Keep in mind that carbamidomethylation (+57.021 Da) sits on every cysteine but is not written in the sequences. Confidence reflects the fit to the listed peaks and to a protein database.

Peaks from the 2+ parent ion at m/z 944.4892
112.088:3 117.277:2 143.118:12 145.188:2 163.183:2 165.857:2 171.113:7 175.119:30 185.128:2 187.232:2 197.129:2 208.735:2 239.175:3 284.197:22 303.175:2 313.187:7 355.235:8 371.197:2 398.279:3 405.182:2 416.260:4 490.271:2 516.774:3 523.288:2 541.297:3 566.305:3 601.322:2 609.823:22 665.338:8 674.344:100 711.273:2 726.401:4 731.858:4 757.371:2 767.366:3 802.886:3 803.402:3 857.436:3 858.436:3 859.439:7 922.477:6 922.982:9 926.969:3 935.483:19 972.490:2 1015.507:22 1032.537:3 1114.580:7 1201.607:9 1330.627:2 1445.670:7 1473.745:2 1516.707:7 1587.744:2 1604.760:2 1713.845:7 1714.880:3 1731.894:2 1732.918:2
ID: GILAADESVGTMGNRLQR (99%)
Chemical formula: C77H134N26O27S
Bonds covered: 11 of 17
Protein match: Fructose-bisphosphate aldolase B (ALDOB, P05062)
Location: 29-46
Observed mass: 1886.964 Da
Residues the ladder does not order: G1-I2, G10-R15
Fragment assignments: {"175.119": "y1", "303.175": "y2", "416.260": "y3", "1032.537": "y9", "516.774": "y9^2+", "566.305": "y10^2+", "609.823": "y11^2+", "674.344": "y12^2+", "731.858": "y13^2+", "767.366": "y14^2+", "1604.760": "y15", "802.886": "y15^2+", "859.439": "y16^2+", "171.113": "b2", "284.197": "b3", "355.235": "b4", "541.297": "b6", "757.371": "b8", "1713.845": "b17", "857.436": "b17^2+", "726.401": "y6-NH3", "1015.507": "y9-NH3", "1114.580": "y10-NH3", "1201.607": "y11-NH3", "665.338": "y12-H2O^2+", "1445.670": "y13-NH3", "1516.707": "y14-NH3", "1587.744": "y15-NH3", "523.288": "b6-H2O", "143.118": "a2", "935.483": "precursor-H2O^2+", "185.128": "int(LA)", "112.088": "immonium R-NH3"}

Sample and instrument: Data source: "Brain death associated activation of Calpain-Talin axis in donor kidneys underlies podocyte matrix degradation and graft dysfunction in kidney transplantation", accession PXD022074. The material is from Homo sapiens. Recorded for this sample: run type: fraction series; material: kidney cortex biopsy, pooled; fraction: gel slice 15. Enzyme used for proteolysis: trypsin. The spectra were recorded on Q Exactive HF.